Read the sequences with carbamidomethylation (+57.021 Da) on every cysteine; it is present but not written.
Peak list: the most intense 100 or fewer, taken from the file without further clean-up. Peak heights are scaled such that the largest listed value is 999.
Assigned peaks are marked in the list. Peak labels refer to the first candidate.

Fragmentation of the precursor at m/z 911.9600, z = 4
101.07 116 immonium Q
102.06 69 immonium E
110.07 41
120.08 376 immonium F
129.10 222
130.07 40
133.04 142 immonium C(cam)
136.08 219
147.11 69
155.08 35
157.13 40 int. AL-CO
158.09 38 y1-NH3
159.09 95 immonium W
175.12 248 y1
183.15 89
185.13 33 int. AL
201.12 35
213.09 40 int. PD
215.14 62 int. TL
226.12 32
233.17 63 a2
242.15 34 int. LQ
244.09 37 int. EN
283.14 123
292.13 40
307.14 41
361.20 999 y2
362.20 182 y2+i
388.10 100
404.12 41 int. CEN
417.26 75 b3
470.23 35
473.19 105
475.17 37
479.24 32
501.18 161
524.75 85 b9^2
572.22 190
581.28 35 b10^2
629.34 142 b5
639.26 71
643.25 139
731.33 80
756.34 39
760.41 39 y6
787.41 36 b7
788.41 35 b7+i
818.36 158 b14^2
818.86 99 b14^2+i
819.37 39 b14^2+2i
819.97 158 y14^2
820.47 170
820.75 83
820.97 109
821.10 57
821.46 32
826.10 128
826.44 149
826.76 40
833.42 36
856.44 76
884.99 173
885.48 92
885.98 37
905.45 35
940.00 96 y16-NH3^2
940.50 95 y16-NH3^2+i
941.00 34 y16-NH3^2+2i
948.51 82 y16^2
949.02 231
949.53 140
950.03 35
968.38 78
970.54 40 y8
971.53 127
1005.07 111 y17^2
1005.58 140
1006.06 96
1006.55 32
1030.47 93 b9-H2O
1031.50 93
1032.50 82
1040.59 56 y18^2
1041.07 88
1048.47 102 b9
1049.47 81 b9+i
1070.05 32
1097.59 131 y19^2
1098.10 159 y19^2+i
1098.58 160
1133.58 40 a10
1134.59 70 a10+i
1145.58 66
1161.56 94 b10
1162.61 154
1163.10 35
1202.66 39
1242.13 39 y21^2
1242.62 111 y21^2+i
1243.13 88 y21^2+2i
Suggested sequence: FLRPDGTCTLCENALQEGTLQRLPLALTNWR picked at isotope +1 - 35% / FLRPDGTCTLCEN[+0.9840]ALQEGTLQRLPLALTNWR - 20% / FLRPDGTCTLCENALQ[+0.9840]EGTLQRLPLALTNWR - 20% / FLRPDGTCTLCENALQEGTLQ[+0.9840]RLPLALTNWR - 10%
Protein: Perforin-1 (PRF1, P14222)
Protein's organism: Homo sapiens
Precursor neutral mass: 3643.811 Da (M+1 peak)

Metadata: The sample was obtained from Homo sapiens. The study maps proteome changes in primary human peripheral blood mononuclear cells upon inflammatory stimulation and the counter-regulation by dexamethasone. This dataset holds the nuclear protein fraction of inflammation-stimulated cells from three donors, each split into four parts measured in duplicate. The sample: material: peripheral blood mononuclear cells; treatment: inflammatory stimulation; extract: nuclear proteins; method: Q Exactive LC-MS/MS. The protein sample was treated with trypsin for digestion. Fragmentation: HCD.